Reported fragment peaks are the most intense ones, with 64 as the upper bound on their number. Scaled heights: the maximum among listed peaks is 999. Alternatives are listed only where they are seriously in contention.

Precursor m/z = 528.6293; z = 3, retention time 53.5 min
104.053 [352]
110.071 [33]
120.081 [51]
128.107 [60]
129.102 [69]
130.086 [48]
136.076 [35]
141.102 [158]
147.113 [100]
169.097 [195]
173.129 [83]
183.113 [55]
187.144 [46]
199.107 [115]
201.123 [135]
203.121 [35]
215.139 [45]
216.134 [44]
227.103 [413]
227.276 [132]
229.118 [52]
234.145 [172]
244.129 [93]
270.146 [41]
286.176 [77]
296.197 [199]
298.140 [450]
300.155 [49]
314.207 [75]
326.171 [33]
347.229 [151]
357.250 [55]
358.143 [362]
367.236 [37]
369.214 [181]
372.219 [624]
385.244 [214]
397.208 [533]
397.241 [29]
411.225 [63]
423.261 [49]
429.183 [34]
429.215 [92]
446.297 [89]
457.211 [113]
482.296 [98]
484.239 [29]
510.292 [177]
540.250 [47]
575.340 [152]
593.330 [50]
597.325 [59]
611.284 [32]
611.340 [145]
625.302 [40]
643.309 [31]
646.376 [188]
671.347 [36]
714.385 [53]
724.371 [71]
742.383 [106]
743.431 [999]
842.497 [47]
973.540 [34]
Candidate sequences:
1. VTLAPEMVPAEVISK (very strong, 99%)
Mods: none
Formula: C71H122N16O22S
Precursor mass error: +1.3 ppm
Share of listed intensity explained: 87%
Bond coverage: 13 of 14
Neutral mass: 1582.866 Da
Order not shown by the fragments: V1-T2
Fragment annotation:
y7 743.431
y7²⁺ 372.219
internal-VPAE 397.208
internal-APE 298.140
internal-PE 227.103
internal-PEM 358.143
imm(M) 104.053
b4 385.244
b3-H2O 296.197
internal-AP 169.097
y6 646.376
internal-PAEVI 510.292
y2 234.145
internal-AP-CO 141.102
y5 575.340
y3 347.229
b6 611.340
b2 201.123
internal-PE-CO 199.107
internal-PEMV 457.211
b7 742.383
y1 147.113
b5 482.296
y4 446.297
a2 173.129
internal-TLA 286.176
b3 314.207
b7-H2O 724.371
y1-H2O 129.102
internal-LAPE 411.225
internal-PAEVIS 597.325
a4 357.250
b2-H2O 183.113
a7 714.385
internal-EV 229.118
b6-H2O 593.330
internal-AEV 300.155
y1-NH3 130.086
y8 842.497
y4-NH3²⁺ 215.139
y2-H2O 216.134
internal-PEMVPA 625.302
b4-H2O 367.236
internal-APEM 429.183
y9 973.540

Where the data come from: Protein digestion was performed with trypsin. Fragmentation | HCD.